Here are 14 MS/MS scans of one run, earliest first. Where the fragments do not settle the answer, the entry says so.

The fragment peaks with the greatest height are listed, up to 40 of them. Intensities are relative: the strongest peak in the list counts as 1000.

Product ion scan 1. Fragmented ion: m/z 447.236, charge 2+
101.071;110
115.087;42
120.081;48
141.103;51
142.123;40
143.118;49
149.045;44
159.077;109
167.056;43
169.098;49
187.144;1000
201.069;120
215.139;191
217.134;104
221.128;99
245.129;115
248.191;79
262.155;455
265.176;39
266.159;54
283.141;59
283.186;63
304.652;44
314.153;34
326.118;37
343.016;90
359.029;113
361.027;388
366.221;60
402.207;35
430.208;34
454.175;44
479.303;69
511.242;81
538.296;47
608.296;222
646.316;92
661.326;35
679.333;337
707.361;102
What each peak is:
- Q immonium, 101.071
- int. AP-CO, 141.103
- int. AP, 169.098
- a_2+, 187.144
- b_2+, 215.139
- y_2-H2O+, 265.176
- y_2-NH3+, 266.159
- y_2+, 283.186
- y_4++, 304.652
- int. PC[+125.0477], 326.118
- int. PC[+125.0477]Q, 454.175
- y_3+, 511.242
- y_4+, 608.296
- y_5+, 679.333
Plausible peptides:
  TIAPC[+125.0477]QK[+8.0142] (more likely than not, 70%)

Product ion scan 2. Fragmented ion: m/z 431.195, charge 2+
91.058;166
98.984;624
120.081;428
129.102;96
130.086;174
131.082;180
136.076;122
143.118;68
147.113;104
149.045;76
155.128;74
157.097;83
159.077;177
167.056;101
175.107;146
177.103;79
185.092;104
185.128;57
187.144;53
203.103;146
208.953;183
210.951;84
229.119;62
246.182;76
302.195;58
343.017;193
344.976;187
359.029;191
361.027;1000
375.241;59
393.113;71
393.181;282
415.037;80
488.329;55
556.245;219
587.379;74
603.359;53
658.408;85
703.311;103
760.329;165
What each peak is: nothing assigned
Plausible peptides: no peptide assigned

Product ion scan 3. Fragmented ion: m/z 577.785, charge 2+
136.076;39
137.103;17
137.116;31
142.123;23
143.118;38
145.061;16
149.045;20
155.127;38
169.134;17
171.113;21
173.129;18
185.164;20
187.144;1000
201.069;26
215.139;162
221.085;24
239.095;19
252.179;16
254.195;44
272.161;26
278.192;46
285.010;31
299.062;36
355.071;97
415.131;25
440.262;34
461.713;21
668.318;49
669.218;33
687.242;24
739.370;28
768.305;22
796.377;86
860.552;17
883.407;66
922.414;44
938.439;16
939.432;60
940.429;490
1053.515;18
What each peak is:
- y_1-H2O+, 137.116
- int. LG-CO, 143.118
- int. GS, 145.061
- y_1+, 155.127
- int. LG, 171.113
- a_2+, 187.144
- b_2+, 215.139
- y_2+, 254.195
- b_3+, 272.161
- int. C[+125.0477]GE, 415.131
- y_4+, 440.262
- y_9-H2O++, 461.713
- y_5+, 668.318
- y_7+, 796.377
- y_8+, 883.407
- y_9-H2O+, 922.414
- y_9+, 940.429
- y_10+, 1053.515
Plausible peptides:
  TLGSGAC[+125.0477]GEVK[+8.0142] (highly likely, 90%)
Source protein: Serine/threonine-protein kinase Chk2 (CHEK2, O96017); Protein's organism: Homo sapiens

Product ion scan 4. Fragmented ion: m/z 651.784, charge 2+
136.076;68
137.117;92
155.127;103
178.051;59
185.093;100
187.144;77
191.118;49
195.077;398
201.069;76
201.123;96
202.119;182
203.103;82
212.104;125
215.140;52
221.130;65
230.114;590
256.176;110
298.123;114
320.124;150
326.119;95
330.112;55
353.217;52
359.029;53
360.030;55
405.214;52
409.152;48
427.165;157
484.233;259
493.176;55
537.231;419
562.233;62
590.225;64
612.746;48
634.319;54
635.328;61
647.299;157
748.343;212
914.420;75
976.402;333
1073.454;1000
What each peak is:
- Y immonium, 136.076
- y_1-H2O+, 137.117
- y_1+, 155.127
- a_2+, 202.119
- b_2-H2O+, 212.104
- b_2+, 230.114
- y_2+, 256.176
- int. PC[+125.0477]-CO, 298.123
- int. PC[+125.0477], 326.119
- int. C[+125.0477]T, 330.112
- int. PC[+125.0477]T-H2O, 409.152
- int. PC[+125.0477]T, 427.165
- y_3+, 484.233
- int. C[+125.0477]TY, 493.176
- y_7++, 537.231
- int. PC[+125.0477]TY, 590.225
- y_4+, 647.299
- y_5+, 748.343
- y_6+, 976.402
- y_7+, 1073.454
Plausible peptides:
  TQPC[+125.0477]TYC[+125.0477]TK[+8.0142] (highly likely, 90%)
Source protein: TNF receptor-associated factor 4 (TRAF4, Q9BUZ4); Protein's organism: Homo sapiens

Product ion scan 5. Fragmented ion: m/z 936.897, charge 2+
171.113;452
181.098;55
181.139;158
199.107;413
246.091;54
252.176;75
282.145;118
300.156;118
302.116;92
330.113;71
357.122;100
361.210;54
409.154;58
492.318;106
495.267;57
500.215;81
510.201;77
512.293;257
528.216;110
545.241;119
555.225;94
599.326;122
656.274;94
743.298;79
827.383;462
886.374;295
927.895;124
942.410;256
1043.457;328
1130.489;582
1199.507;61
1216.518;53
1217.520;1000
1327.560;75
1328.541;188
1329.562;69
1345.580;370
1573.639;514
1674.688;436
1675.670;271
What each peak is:
- a_2+, 171.113
- b_2-H2O+, 181.098
- y_1+, 181.139
- b_2+, 199.107
- y_2+, 252.176
- b_3-H2O+, 282.145
- b_3+, 300.156
- int. TC[+125.0477]-CO, 302.116
- int. TC[+125.0477], 330.113
- int. C[+125.0477]Q, 357.122
- y_4-NH3+, 495.267
- a_4+, 500.215
- b_4-H2O+, 510.201
- y_4+, 512.293
- b_4+, 528.216
- int. PTC[+125.0477]Q, 555.225
- y_5+, 599.326
- b_5+, 656.274
- b_6+, 743.298
- y_6+, 827.383
- y_14++, 886.374
- parent-H2O++, 927.895
- y_7+, 942.410
- y_8+, 1043.457
- y_9+, 1130.489
- y_10-H2O+, 1199.507
- y_10+, 1217.520
- y_11-H2O+, 1327.560
- y_11+, 1345.580
- y_12+, 1573.639
- y_13+, 1674.688
Plausible peptides:
  TPTC[+125.0477]QSSTDC[+125.0477]SPYAR[+6.0201] (highly likely, 90%)
Source protein: Kinesin-like protein KIF20A (KIF20A, O95235); Protein's organism: Homo sapiens

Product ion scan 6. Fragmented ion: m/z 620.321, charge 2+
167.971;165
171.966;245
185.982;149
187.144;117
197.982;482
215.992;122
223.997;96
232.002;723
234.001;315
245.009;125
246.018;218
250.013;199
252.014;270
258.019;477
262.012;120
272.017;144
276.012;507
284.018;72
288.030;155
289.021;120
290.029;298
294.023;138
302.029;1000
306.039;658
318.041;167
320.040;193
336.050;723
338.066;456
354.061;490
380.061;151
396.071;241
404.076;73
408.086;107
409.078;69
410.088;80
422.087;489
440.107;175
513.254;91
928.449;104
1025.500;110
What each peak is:
- a_2+, 187.144
- y_9++, 513.254
- y_8+, 928.449
- y_9+, 1025.500
Plausible peptides:
  TLPSGLDDYPR[+6.0201] (about even, 45%)

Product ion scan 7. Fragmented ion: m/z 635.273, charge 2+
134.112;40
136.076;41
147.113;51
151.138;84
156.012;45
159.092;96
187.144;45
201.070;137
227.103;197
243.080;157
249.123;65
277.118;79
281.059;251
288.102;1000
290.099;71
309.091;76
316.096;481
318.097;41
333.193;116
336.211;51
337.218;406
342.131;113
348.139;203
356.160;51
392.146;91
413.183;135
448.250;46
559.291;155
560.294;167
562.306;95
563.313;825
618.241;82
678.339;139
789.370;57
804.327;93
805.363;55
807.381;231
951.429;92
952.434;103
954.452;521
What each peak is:
- y_1-NH3+, 134.112
- y_1+, 151.138
- W immonium, 159.092
- int. PE, 227.103
- int. FE-CO, 249.123
- int. FE, 277.118
- a_2+, 288.102
- b_2+, 316.096
- y_2+, 337.218
- int. EDP, 342.131
- int. FED, 392.146
- int. PEW, 413.183
- y_3-H2O+, 448.250
- y_4+, 563.313
- y_5+, 678.339
- y_6-H2O+, 789.370
- y_6+, 807.381
- y_7+, 954.452
Plausible peptides:
  SC[+125.0477]FEDPEWK[+4.0251] (highly likely, 90%)
Source protein: Myb-binding protein 1A (MYBBP1A, Q9BQG0); Protein's organism: Homo sapiens

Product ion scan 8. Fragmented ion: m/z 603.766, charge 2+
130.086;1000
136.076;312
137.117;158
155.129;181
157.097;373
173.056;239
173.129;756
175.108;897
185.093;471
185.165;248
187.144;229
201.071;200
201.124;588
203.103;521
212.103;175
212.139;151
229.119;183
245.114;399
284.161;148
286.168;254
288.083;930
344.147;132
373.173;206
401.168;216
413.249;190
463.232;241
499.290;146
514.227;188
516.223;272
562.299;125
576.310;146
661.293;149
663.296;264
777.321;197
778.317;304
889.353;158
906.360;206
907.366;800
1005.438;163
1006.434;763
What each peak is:
- y_1-H2O+, 137.117
- y_1+, 155.129
- a_2+, 175.108
- b_2-H2O+, 185.093
- b_2+, 203.103
- b_3-H2O+, 284.161
- y_2+, 286.168
- int. VED, 344.147
- y_3+, 514.227
- y_4+, 661.293
Plausible peptides:
  TTVEDFC[+125.0477]MK[+8.0142] (highly likely, 85%)
Source protein: Developmentally-regulated GTP-binding protein 1 (DRG1, Q9Y295); Protein's organism: Homo sapiens

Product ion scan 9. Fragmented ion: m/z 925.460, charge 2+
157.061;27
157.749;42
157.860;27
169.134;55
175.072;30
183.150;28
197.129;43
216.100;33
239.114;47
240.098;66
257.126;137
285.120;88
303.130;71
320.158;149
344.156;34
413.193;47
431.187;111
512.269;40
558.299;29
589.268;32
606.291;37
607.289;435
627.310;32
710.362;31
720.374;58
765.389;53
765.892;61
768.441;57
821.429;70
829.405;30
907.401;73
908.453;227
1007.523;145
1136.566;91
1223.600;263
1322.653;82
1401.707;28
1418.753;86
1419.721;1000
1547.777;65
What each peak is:
- b_2-H2O+, 157.061
- int. PV-CO, 169.134
- b_2+, 175.072
- int. PV, 197.129
- int. SQ, 216.100
- int. QQ, 257.126
- b_3-H2O+, 285.120
- b_3+, 303.130
- int. SQQ, 344.156
- b_4+, 431.187
- int. PVSEV, 512.269
- y_4+, 607.289
- b_6+, 627.310
- y_12++, 710.362
- y_5+, 720.374
- y_13-H2O++, 765.389
- y_13-H2O++ M+1, 765.892
- y_6+, 821.429
- y_7+, 908.453
- y_8+, 1007.523
- y_9+, 1136.566
- y_10+, 1223.600
- y_12-H2O+, 1401.707
- y_12+, 1419.721
- y_13+, 1547.777
Plausible peptides:
  SSQQPVSEVSTIPC[+125.0477]PR[+10.0083] (highly likely, 90%)
Source protein: Pericentriolar material 1 protein (PCM1, Q15154); Protein's organism: Homo sapiens

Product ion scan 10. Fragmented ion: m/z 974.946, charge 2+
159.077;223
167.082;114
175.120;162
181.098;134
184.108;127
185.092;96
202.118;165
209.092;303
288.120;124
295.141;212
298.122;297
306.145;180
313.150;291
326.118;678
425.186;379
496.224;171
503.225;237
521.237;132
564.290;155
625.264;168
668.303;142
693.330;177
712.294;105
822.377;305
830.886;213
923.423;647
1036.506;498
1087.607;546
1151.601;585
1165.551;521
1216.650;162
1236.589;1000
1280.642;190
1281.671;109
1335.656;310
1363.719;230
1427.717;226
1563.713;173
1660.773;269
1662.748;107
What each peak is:
- b_2+, 159.077
- y_1+, 175.120
- b_3+, 288.120
- int. PC[+125.0477]-CO, 298.122
- int. PC[+125.0477], 326.118
- int. PC[+125.0477]V, 425.186
- int. PC[+125.0477]VA, 496.224
- y_4+, 564.290
- int. PC[+125.0477]VAE, 625.264
- y_5+, 693.330
- b_6+, 712.294
- y_6+, 822.377
- y_13++, 830.886
- y_7+, 923.423
- y_8+, 1036.506
- y_9+, 1165.551
- y_10+, 1236.589
- y_11+, 1335.656
- y_12+, 1563.713
- y_13+, 1660.773
Plausible peptides:
  TGEPC[+125.0477]VAELTEENFQR at M+1 (highly likely, 90%)
Source protein: ELKS/Rab6-interacting/CAST family member 1 (ERC1, Q8IUD2); Protein's organism: Homo sapiens

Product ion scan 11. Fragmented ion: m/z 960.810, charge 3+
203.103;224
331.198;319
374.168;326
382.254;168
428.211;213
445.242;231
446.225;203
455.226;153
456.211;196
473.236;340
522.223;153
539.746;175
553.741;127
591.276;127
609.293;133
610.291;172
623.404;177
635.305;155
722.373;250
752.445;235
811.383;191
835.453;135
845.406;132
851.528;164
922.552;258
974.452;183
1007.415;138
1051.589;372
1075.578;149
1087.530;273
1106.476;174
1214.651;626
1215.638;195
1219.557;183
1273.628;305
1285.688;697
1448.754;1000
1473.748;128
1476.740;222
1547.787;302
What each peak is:
- y_3+, 331.198
- y_4-H2O+, 428.211
- y_4+, 446.225
- b_10++, 553.741
- y_5-H2O+, 591.276
- y_5+, 609.293
- b_11++, 610.291
- y_6+, 722.373
- y_7+, 835.453
- b_9+, 1007.415
- b_10+, 1106.476
- y_11-H2O+, 1215.638
- b_11+, 1219.557
- y_14+, 1476.740
- y_15+, 1547.787
Plausible peptides:
  M[+15.9949]DSK[+114.0429]GDVSGVLIAGGENGNIILYDPSK at M+1 (highly likely, 90%)
Explained intensity: 29%; Source protein: Protein transport protein Sec31A (SEC31A, O94979); Protein's organism: Homo sapiens; Residues whose order the peaks leave open: M1-G9, G14-I20, P25-K27

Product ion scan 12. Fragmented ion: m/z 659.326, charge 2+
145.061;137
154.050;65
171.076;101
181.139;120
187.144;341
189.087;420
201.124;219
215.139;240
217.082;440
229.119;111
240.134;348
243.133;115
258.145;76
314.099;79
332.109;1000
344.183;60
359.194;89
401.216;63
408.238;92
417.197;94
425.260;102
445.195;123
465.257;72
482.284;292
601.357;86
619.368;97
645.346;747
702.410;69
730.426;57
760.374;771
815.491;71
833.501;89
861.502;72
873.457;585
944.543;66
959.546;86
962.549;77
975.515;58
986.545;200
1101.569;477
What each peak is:
- y_1+, 181.139
- a_2+, 189.087
- int. DL-CO, 201.124
- b_2+, 217.082
- int. DL, 229.119
- b_3-H2O+, 314.099
- b_3+, 332.109
- y_3-NH3+, 408.238
- a_4+, 417.197
- y_3+, 425.260
- b_4+, 445.195
- y_4-NH3+, 465.257
- y_4+, 482.284
- y_5+, 645.346
- y_6+, 760.374
- y_7+, 873.457
- y_8+, 986.545
- y_9+, 1101.569
Plausible peptides:
  SEDLLDYGPFR[+6.0201] (almost certain, 99%)
Explained intensity: 71%; Source protein: Dolichyl-diphosphooligosaccharide--protein glycosyltransferase subunit 1 (RPN1, P04843); Protein's organism: Homo sapiens; Residues whose order the peaks leave open: S1-E2, P9-F10

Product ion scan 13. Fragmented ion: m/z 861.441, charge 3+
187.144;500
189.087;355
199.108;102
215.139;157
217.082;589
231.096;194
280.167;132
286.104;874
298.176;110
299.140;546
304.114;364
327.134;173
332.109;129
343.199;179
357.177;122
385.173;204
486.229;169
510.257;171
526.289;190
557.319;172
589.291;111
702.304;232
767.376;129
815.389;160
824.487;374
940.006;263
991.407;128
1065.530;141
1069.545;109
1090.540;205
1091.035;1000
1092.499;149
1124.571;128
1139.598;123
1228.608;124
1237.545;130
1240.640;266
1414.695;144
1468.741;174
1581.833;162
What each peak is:
- int. PTV-H2O, 280.167
- int. PTV, 298.176
- a_2+, 299.140
- b_2+, 327.134
- int. PTVLD, 526.289
- y_7+, 824.487
- y_17++, 940.006
- y_19-NH3++, 1069.545
- y_10+, 1139.598
- y_11+, 1240.640
- y_13+, 1468.741
- y_14+, 1581.833
Plausible peptides:
  YYTEFPTVLDITAEDPSK[+8.0142]SYVK[+8.0142] (highly likely, 90%)
Explained intensity: 27%; Source protein: Histone acetyltransferase type B catalytic subunit (HAT1, O14929); Protein's organism: Homo sapiens; Residues whose order the peaks leave open: T3-F5, P6-V8, D10-I11, A13-D15, P16-K22

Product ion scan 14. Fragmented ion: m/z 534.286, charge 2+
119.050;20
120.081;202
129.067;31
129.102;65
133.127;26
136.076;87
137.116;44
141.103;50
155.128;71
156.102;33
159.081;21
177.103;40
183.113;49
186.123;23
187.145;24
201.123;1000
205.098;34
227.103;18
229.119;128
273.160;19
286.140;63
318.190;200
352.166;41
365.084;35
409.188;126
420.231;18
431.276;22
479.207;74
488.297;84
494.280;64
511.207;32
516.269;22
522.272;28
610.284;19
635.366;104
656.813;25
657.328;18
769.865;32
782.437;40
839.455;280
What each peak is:
- F immonium, 120.081
- Y immonium, 136.076
- y_1-H2O+, 137.116
- y_1+, 155.128
- int. GF-CO, 177.103
- a_2+, 201.123
- int. GF, 205.098
- b_2+, 229.119
- b_3+, 286.140
- y_2+, 318.190
- int. GFF, 352.166
- int. GFFG, 409.188
- y_7++, 420.231
- y_3+, 431.276
- y_4+, 488.297
- y_5+, 635.366
- y_6+, 782.437
- y_7+, 839.455
Plausible peptides:
  DLGFFGIYK[+8.0142] (almost certain, 99%)
Explained intensity: 78%; Source protein: Electrogenic aspartate/glutamate antiporter SLC25A13, mitochondrial (SLC25A13, Q9UJS0); Protein's organism: Homo sapiens; Residues whose order the peaks leave open: D1-L2

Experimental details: The biological source of the sample is Homo sapiens. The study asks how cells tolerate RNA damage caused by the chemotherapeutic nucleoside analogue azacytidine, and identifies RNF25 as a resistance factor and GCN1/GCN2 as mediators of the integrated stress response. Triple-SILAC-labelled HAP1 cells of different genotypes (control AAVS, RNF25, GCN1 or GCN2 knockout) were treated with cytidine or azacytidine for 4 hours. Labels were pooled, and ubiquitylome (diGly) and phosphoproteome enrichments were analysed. Experimental condition: strain: HAP1; material: cells; dose: 5 µM; time: 4 hours; extract: diGly (ubiquitin remnant) peptide enrichment. Protease used: trypsin. Acquired on Q Exactive Plus with HCD.